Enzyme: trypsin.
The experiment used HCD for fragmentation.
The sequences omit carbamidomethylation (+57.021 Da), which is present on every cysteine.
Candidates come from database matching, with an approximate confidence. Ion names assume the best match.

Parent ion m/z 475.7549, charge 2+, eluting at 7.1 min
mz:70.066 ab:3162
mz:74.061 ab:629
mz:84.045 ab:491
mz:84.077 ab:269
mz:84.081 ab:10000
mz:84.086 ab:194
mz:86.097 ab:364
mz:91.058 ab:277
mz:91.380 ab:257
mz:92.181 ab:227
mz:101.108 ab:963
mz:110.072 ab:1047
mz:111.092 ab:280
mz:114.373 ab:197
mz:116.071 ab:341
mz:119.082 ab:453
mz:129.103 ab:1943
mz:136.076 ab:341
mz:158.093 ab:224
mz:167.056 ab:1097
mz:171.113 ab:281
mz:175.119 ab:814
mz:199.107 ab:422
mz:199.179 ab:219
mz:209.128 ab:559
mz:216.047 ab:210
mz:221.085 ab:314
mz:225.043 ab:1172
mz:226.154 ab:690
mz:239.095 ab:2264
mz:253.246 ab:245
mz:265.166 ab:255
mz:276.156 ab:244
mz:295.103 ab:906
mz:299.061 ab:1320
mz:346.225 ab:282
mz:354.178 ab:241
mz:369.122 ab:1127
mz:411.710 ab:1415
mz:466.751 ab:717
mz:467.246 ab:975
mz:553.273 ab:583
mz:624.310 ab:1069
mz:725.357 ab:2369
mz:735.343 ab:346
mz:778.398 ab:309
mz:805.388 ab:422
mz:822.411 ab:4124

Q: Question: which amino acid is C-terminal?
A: Residue: arginine (R).

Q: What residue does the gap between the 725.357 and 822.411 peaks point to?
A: The difference is 97.054, which corresponds to proline (P), residue mass 97.053.

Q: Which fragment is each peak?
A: y1 (175.12), y4 (553.27), y5 (624.31), y6 (725.36), y7 (822.41), y7++ (411.71), b2 (226.15), y1-NH3 (158.09), y6-H2O++ (354.18), y7-NH3 (805.39), b2-NH3 (209.13), a1 (101.11), prec-H2O++ (466.75), prec-NH3++ (467.25), int(PT-CO) (171.11), int(PT) (199.11), Imm-P (70.07), Imm-T (74.06), Imm-K-NH3 (84.08), Imm-Y (136.08)

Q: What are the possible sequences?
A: KPTATNYR (90%)